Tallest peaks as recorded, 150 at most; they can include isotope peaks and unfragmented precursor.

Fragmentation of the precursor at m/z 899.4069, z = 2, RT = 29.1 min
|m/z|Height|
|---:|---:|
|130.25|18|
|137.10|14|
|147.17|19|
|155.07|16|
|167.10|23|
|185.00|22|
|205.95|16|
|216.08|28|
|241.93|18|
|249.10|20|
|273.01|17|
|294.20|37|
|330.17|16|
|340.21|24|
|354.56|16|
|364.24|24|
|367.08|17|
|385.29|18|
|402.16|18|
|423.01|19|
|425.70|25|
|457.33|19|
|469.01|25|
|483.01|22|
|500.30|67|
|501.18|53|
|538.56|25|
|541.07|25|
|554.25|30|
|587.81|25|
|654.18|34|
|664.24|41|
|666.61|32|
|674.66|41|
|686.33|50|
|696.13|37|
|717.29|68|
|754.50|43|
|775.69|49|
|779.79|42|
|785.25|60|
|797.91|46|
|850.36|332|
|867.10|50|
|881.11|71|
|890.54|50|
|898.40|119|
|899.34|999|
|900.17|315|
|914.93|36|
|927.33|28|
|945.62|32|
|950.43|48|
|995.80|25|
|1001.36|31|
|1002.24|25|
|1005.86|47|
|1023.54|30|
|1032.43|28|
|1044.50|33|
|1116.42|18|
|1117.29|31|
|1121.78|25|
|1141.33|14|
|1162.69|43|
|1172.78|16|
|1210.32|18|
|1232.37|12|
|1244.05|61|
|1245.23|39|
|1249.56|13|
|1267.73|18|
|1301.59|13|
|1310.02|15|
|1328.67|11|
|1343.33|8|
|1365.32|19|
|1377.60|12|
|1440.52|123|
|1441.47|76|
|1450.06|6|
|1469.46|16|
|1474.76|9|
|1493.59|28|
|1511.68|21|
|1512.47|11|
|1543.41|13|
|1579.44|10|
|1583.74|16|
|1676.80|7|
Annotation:
ion	m/z
b2	216.08
a4	330.17
b4-H2O	340.21
y4-NH3	483.01
y4	500.30
b6	554.25
a7	654.18
b7-H2O	664.24
parent-H2O^2+	890.54
y8	1001.36
y8 iso1	1002.24
y9	1116.42
a11	1141.33
b13-H2O	1377.60
y12	1440.52
y12 iso1	1441.47
y13-H2O	1493.59
y13	1511.68
Assignment: QSAAPVQDEQDEPPMR
Reliability: 0.98
Lower-ranked matches: nothing close
Formula: C73H116N22O29S | Intensity explained: 15% | Backbone bonds with an ion: 7 of 15 | Neutral mass: 1796.799 Da | Residues whose order the peaks leave open: Q1-S2, P5-V6, E9-E12, P13-R16

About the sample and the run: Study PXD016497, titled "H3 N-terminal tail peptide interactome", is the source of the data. Sample species: Xenopus laevis. The sample: material: egg extract; extract: biotinylated H3.3 N-terminal tail peptide pull-down, streptavidin beads. Digestion protease: trypsin. The measurements used Orbitrap Fusion as the mass spectrometer and HCD for fragmentation. Fragments were measured at unit resolution, so match them within 0.5 m/z.